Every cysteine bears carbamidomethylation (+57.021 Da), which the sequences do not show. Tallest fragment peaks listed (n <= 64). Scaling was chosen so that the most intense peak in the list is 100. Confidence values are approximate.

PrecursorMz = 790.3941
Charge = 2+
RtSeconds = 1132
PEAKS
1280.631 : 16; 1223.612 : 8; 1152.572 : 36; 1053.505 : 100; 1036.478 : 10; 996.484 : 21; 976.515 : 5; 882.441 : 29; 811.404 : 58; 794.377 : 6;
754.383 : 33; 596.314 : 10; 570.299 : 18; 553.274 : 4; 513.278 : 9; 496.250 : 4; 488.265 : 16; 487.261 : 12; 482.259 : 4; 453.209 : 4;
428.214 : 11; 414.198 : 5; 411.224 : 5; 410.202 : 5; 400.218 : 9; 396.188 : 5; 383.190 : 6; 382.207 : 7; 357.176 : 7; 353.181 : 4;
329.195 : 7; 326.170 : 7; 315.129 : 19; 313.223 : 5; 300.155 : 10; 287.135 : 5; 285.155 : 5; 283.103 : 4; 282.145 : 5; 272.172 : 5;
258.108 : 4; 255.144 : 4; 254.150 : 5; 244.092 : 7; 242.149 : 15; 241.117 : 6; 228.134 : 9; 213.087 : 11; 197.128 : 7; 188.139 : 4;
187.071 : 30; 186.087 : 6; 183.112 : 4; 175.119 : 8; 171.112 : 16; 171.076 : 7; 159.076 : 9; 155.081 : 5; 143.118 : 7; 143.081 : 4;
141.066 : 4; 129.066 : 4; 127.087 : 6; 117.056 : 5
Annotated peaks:
- 175.119: y1+ +R
- 272.172: y2+ +P
- 329.195: y3+ +G
- 513.278: y5+ +P(ox)A
- 570.299: y6+ +G
- 754.383: y8+ +P(ox)A
- 811.404: y9+ +G
- 882.441: y10+ +A
- 996.484: y11+ +N
- 1053.505: y12+ +G
- 1152.572: y13+ +V
- 1223.612: y14+ +A
- 1280.631: y15+ +G
- 187.071: b2+ +GE
- 300.155: b3+ +I
- 357.176: b4+ +G
- 428.214: b5+ +A
- 255.144: y2-NH3+
- 496.250: y5-NH3+
- 553.274: y6-NH3+
- 794.377: y9-NH3+
- 1036.478: y12-NH3+
- 282.145: b3-H2O+
- 410.202: b5-H2O+
- 159.076: a2+
- 400.218: a5+
- 127.087: internal GP-CO
- 129.066: internal GA
- 143.081: internal GP(ox)-CO
- 143.118: internal IG-CO
- 155.081: internal GP
- 171.076: internal GP(ox)
- 171.112: internal IG
- 186.087: internal NA
- 228.134: internal GAV
- 242.149: internal IGA
- 285.155: internal GAVG
Proposed peptide: GEIGAVGNAGP(ox)AGP(ox)AGPR (prob. 70%)
Precursor neutral mass: 1578.774 Da

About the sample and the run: The sample comes from Homo sapiens. Sample details: material: normal palmar fascia explant tissue; clinical group: normal (carpal tunnel surgery control). Peptides were generated by digestion with trypsin. The instrument used was Q Exactive.